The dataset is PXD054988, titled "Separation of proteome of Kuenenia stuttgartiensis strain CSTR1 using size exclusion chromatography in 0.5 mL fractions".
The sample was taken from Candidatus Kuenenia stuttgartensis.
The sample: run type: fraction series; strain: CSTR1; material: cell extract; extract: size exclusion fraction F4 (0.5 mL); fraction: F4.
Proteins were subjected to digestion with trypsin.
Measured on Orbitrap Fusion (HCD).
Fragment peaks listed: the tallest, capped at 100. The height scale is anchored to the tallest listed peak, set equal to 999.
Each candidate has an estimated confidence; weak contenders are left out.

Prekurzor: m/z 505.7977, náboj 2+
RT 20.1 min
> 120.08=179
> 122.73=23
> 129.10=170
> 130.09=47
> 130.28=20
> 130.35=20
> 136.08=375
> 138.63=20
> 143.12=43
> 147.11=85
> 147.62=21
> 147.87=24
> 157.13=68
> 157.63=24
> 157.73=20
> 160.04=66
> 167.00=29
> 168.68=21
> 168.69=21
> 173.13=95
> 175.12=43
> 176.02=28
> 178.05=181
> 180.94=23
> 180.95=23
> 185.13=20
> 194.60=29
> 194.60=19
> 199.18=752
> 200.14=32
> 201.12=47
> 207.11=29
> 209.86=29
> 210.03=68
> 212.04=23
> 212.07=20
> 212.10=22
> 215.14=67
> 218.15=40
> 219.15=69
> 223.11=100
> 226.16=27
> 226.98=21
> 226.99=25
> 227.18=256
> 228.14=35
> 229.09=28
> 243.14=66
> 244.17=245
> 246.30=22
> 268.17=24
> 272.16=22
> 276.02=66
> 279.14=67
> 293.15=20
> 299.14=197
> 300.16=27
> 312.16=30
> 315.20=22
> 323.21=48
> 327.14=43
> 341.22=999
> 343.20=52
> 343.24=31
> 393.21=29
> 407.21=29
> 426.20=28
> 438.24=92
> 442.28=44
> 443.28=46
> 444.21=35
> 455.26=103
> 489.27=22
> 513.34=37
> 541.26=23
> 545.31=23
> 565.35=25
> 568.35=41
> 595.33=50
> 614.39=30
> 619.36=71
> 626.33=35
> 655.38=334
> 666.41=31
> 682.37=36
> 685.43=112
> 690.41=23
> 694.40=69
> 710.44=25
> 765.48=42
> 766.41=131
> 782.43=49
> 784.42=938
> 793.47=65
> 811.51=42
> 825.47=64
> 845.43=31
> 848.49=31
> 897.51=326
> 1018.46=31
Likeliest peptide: ILESLNPPK
Confidence: very strong
Mods: none
Molecular formula: C46H79N11O14
Calculated mass: 1009.5808 Da
Source protein: Ribonuclease G (rne, Q1PY04)
Measured neutral mass: 1009.581 Da
Residues the ladder does not order: none
Peak labels:
* 147.11 = y1
* 244.17 = y2
* 341.22 = y3
* 455.26 = y4
* 228.14 = y4++
* 568.35 = y5
* 655.38 = y6
* 784.42 = y7
* 897.51 = y8
* 227.18 = b2
* 129.10 = y1-H2O
* 130.09 = y1-NH3
* 226.16 = y2-H2O
* 323.21 = y3-H2O
* 438.24 = y4-NH3
* 766.41 = y7-H2O
* 199.18 = a2
* 173.13 = int. SL-CO
* 201.12 = int. SL
* 212.10 = int. NP
* 215.14 = int. LE-CO
* 243.14 = int. LE
* 444.21 = int. ESLN